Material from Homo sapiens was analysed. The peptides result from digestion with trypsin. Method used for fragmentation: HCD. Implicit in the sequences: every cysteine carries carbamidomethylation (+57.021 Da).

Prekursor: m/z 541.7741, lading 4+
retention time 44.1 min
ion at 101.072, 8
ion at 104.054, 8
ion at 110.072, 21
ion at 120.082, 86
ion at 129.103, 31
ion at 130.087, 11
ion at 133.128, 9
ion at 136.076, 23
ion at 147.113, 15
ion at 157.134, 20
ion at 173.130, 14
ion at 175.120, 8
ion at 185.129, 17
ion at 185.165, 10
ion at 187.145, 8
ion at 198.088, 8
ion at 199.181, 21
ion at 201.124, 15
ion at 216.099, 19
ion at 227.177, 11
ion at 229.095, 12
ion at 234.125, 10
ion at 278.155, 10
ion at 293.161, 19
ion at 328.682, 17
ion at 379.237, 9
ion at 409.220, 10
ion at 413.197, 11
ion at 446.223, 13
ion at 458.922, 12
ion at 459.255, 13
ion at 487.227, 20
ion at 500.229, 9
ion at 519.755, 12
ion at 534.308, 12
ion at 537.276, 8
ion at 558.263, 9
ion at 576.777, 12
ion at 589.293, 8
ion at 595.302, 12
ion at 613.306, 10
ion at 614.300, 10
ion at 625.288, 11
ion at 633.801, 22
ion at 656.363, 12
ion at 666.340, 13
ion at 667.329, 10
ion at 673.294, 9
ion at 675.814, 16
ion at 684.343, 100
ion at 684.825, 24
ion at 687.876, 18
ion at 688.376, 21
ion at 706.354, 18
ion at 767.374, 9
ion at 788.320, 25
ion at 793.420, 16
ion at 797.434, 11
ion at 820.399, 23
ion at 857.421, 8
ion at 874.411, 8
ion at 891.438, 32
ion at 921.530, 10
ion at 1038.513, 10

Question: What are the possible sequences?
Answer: FQHSLAITNNFANGDKQMK [almost certain, 99%]

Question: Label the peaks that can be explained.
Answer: Imm-Q (101.072), Imm-M (104.054), Imm-H (110.072), Imm-F (120.082), y1-H2O (129.103), y1-NH3 (130.087), y1 (147.113), int. LA-CO (157.134), int. SL-CO (173.130), int. LA (185.129), int. TN-H2O (198.088), int. SL (201.124), int. TN (216.099), int. NN (229.095), y2 (278.155), int. HSLA (409.220), b3 (413.197), y8++ (446.223), b4 (500.229), y9++ (519.755), y4 (534.308), p-H2O++++ (537.276), y10++ (576.777), b5-H2O (595.302), b5 (613.306), y11-NH3++ (625.288), y11++ (633.801), b6-H2O (666.340), b6-NH3 (667.329), y12-NH3++ (675.814), b6 (684.343), y6 (706.354), y14-H2O++ (767.374), b7 (797.434), y7 (820.399), y8-NH3 (874.411), y8 (891.438), y9 (1038.513)

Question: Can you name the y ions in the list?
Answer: y1, y2, y4, y6, y7, y8, y9, y10 and y11.

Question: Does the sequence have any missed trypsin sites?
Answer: 1; cleavage was missed after K16.

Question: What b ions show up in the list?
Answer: b3, b4, b5, b6 and b7.